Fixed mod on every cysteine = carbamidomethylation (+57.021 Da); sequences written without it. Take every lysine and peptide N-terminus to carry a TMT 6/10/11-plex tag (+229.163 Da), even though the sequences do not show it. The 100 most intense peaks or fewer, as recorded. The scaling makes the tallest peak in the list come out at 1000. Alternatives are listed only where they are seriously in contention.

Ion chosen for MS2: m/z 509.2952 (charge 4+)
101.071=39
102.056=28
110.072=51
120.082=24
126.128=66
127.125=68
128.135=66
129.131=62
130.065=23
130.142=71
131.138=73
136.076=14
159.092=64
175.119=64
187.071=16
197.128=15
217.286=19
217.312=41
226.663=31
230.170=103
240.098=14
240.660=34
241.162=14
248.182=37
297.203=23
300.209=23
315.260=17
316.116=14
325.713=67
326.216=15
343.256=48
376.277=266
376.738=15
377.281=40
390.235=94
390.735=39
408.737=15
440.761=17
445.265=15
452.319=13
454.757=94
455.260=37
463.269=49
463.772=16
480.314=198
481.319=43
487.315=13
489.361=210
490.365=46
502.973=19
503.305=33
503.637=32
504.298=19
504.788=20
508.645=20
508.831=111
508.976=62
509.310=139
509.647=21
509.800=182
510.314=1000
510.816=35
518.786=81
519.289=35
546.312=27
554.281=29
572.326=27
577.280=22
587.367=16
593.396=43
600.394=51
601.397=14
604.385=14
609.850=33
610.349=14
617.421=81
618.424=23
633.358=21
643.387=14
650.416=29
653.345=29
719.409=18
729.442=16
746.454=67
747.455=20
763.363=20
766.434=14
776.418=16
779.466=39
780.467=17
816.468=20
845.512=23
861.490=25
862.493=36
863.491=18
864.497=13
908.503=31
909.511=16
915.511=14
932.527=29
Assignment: QSTWEKPDDLK
Confidence: 99%
Competing matches: none found
Modifications: only the fixed ones; Molecular formula: C83[13C]12H151N18[15N]3O27; Share of listed intensity explained: 27%; Bonds covered: 8 of 10; Protein match: Pre-mRNA processing factor 40 homolog A (Prpf40a, A0A8I5ZVY5); Organism: Rattus norvegicus
Assignments: 376.277 y1, 489.361 y2, 604.385 y3, 719.409 y4, 816.468 y5, 408.737 y5++, 587.367 y6++, 445.265 b2, 546.312 b3, 609.850 b6++, 504.788 p-H2O++++, 101.071 imm. Q, 102.056 imm. E, 159.092 imm. W, 230.170 cleaved tag, 126.128 reporter ion, 127.125 reporter ion, 128.135 reporter ion, 129.131 reporter ion, 130.142 reporter ion, 131.138 reporter ion, 377.281 y1 isotope, 490.365 y2 isotope, 610.349 b6++ isotope
Probably co-isolated: IHLGEEQLK, 3+, precursor 508.98. Ions: 480.314 b2, 593.396 b3, 617.421 y3, 650.416 b4, 779.466 b5, 908.503 b6, 932.527 y6

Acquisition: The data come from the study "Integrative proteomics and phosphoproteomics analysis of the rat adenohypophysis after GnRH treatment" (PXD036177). Taxon: Rattus norvegicus. The sample: material: adenohypophysis; multiplexed conditions: negative control and GnRH (gonadorelin) treated. Digestion of the proteins employed trypsin. The fragmentation method was HCD, and the measurements were made on Q Exactive HF.